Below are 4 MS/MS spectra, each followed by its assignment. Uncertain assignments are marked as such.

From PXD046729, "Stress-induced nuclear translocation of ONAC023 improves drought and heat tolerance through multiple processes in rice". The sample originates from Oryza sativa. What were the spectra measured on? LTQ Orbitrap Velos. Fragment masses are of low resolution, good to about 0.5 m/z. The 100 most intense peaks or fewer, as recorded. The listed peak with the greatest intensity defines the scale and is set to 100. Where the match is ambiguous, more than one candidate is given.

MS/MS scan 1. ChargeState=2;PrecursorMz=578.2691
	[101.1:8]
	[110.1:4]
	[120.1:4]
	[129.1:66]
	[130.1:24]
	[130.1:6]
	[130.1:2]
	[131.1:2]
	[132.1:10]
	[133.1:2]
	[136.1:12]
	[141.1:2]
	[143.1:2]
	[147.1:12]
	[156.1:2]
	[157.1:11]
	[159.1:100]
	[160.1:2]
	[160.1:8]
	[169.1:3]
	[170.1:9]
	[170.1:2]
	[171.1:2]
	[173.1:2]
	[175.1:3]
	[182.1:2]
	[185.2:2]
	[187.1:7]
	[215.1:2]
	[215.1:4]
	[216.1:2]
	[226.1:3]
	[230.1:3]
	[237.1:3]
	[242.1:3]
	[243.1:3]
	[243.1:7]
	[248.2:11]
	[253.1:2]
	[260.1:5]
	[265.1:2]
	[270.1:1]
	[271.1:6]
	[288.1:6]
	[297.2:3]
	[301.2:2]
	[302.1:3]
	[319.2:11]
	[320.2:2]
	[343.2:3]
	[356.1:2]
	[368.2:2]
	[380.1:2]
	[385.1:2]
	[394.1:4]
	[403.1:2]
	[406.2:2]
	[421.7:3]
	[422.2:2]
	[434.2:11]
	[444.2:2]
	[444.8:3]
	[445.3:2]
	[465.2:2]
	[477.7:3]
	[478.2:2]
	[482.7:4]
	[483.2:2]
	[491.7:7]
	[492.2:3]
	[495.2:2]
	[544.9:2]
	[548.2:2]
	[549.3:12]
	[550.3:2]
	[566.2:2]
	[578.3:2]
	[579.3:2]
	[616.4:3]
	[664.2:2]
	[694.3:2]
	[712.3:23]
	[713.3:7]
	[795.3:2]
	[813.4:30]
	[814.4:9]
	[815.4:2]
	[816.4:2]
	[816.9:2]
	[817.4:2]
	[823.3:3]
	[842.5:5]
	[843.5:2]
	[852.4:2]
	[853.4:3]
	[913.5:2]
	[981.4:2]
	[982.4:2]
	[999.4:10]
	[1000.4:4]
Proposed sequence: RWS[Phospho]WERR [0.70]
Assignments: y1 = 175.1, y5 = 813.4, y6 = 999.4, b2 = 343.2, y1-H2O = 157.1, y5-H2O = 795.3, b3-H2O = 492.2, a1 = 129.1, imm(W) = 159.1, y5 iso1 = 814.4, y6 iso1 = 1000.4

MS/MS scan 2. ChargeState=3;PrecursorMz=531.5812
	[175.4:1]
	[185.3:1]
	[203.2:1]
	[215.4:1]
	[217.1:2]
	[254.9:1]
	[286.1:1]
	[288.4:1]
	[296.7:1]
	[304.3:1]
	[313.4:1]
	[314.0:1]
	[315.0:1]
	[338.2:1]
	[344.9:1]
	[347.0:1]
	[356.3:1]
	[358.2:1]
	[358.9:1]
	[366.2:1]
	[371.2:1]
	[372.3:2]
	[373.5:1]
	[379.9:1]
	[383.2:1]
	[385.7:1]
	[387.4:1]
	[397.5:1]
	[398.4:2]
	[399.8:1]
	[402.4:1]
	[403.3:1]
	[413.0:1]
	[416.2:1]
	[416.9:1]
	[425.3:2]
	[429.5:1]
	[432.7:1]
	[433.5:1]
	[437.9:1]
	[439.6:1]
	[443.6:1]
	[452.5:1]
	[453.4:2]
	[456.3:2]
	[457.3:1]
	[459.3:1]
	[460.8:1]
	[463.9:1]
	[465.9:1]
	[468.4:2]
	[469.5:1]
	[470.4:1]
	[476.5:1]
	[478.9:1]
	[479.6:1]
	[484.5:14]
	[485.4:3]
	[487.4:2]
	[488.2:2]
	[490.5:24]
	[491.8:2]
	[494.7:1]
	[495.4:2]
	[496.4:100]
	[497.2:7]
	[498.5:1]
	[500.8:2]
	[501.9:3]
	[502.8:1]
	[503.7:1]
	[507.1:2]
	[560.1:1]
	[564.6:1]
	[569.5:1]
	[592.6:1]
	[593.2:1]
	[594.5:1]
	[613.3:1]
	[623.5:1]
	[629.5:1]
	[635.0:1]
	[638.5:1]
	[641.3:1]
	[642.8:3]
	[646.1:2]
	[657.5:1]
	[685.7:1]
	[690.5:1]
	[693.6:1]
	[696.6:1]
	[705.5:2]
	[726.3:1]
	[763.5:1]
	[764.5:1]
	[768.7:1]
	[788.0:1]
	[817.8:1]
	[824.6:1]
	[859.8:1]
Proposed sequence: unknown

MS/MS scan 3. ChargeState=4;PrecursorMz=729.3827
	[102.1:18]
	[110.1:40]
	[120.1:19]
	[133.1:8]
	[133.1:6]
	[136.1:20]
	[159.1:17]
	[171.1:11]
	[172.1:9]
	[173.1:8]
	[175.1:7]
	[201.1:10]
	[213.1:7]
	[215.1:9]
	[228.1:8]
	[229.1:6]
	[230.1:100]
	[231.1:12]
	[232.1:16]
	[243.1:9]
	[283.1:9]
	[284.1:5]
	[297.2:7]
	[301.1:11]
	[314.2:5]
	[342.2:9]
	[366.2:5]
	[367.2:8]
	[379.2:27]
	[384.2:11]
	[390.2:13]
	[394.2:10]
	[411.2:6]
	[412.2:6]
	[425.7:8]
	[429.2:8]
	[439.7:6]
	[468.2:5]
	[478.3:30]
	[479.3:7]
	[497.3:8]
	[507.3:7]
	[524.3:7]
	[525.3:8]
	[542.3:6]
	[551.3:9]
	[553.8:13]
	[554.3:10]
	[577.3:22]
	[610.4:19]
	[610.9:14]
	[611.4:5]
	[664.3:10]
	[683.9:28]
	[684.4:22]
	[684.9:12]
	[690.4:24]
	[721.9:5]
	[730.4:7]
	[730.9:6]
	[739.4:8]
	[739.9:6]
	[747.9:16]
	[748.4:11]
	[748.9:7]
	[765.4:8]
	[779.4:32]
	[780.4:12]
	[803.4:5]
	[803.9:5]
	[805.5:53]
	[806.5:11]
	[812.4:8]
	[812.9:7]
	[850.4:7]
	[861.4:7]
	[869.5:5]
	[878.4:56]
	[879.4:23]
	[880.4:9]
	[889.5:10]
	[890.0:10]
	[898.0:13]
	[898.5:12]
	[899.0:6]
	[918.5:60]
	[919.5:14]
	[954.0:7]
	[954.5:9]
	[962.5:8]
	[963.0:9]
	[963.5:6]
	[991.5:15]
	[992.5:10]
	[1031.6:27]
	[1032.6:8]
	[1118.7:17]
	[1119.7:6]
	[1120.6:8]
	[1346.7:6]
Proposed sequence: none found

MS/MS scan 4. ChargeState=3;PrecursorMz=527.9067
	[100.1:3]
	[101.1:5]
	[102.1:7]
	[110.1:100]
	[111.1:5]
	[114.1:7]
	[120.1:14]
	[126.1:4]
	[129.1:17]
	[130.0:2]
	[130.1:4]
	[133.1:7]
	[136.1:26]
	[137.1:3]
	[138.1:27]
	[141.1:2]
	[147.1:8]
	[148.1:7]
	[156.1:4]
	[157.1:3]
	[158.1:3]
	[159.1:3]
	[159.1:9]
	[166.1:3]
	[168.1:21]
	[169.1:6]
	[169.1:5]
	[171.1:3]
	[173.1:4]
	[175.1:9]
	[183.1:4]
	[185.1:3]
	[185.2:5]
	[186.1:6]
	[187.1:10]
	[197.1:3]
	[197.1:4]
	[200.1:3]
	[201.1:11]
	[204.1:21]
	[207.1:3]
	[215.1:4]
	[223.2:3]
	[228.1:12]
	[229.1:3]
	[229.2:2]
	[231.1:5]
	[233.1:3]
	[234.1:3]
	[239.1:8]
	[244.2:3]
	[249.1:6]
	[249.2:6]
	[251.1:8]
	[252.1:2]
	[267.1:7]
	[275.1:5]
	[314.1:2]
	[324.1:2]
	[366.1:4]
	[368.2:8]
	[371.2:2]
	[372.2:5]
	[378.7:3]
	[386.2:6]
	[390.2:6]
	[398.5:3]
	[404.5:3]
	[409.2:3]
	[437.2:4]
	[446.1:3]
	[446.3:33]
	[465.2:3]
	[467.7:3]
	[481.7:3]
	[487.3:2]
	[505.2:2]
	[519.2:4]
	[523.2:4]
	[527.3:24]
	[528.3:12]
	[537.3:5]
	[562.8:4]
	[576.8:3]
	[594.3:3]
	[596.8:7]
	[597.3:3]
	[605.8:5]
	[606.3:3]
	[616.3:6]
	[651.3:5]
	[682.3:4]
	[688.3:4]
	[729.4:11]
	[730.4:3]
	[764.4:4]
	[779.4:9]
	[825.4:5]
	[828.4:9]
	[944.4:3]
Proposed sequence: Q[Deamidated]EIAS[Phospho]Y[Phospho]LGLELGK [0.65]; QEIAS[Phospho]Y[Phospho]LGLELGK via the M+1 peak [0.25]
Assignments, taking the likeliest candidate: y1 = 147.1, y2 = 204.1, y3++ = 159.1, y4 = 446.3, y6 = 616.3, y7 = 729.4, b3 = 372.2, y1-H2O = 129.1, y2-NH3 = 187.1, y7 iso1 = 730.4